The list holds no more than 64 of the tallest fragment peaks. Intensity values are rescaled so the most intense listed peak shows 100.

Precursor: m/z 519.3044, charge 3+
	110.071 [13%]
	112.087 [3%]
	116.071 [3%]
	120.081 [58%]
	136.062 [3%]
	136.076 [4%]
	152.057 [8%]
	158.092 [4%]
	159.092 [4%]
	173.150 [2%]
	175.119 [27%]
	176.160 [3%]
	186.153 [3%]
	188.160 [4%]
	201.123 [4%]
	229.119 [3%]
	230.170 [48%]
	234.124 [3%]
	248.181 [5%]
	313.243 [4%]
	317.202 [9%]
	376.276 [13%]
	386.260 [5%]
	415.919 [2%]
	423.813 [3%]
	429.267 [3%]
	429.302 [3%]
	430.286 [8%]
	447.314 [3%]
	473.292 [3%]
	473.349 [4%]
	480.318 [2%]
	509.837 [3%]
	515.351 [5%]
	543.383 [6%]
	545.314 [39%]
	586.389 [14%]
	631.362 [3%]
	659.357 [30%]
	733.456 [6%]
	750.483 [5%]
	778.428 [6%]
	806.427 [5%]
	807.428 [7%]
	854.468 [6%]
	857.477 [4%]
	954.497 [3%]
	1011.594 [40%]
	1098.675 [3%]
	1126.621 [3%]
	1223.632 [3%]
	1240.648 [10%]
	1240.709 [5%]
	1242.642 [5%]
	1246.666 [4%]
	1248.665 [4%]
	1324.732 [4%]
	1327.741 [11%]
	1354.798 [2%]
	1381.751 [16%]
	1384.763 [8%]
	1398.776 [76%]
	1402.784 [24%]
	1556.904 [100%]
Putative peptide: [+229.1629]-SLDNFFAK[+229.1629]R
Assignment confidence: 0.99
Chemical formula: C66[13C]8H116N16[15N]2O18
Theoretical neutral mass: 1554.8924 Da
Error: -0.7 ppm
Explained intensity: 43%
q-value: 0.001
Organism: Homo sapiens
Peak annotations:
	110.071 [13%] ?
	112.087 [3%] immonium R-NH3
	116.071 [3%] ?
	120.081 [58%] immonium F
	136.062 [3%] ?
	136.076 [4%] ?
	152.057 [8%] ?
	158.092 [4%] y1-NH3
	159.092 [4%] ?
	173.150 [2%] ?
	175.119 [27%] y1
	176.160 [3%] ?
	186.153 [3%] ?
	188.160 [4%] ?
	201.123 [4%] ?
	229.119 [3%] ?
	230.170 [48%] intact tag
	234.124 [3%] ?
	248.181 [5%] ?
	313.243 [4%] ?
	317.202 [9%] b1
	376.276 [13%] ?
	386.260 [5%] ?
	415.919 [2%] ?
	423.813 [3%] ?
	429.267 [3%] ?
	429.302 [3%] ?
	430.286 [8%] b2
	447.314 [3%] ?
	473.292 [3%] ?
	473.349 [4%] ?
	480.318 [2%] ?
	509.837 [3%] ?
	515.351 [5%] y2-NH3
	543.383 [6%] ?
	545.314 [39%] b3
	586.389 [14%] y3-NH3
	631.362 [3%] a4
	659.357 [30%] b4
	733.456 [6%] y4-NH3
	750.483 [5%] y4
	778.428 [6%] a5
	806.427 [5%] b5
	807.428 [7%] ?
	854.468 [6%] ?
	857.477 [4%] ?
	954.497 [3%] ?
	1011.594 [40%] y6
	1098.675 [3%] ?
	1126.621 [3%] y7
	1223.632 [3%] ?
	1240.648 [10%] ?
	1240.709 [5%] ?
	1242.642 [5%] ?
	1246.666 [4%] ?
	1248.665 [4%] ?
	1324.732 [4%] ?
	1327.741 [11%] ?
	1354.798 [2%] ?
	1381.751 [16%] ?
	1384.763 [8%] ?
	1398.776 [76%] ?
	1402.784 [24%] ?
	1556.904 [100%] ?

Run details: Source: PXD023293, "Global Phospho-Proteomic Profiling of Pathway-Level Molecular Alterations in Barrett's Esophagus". organism=Homo sapiens. Sample conditions: material: esophageal biopsy; multiplexed: Barrett's esophagus, paired adjacent normal and non-Barrett's control biopsies. Protein digestion was performed with trypsin. Spectrometer: Q Exactive HF-X. Multiply charged fragments may be listed at their singly charged m/z, since the data were charge-deconvoluted.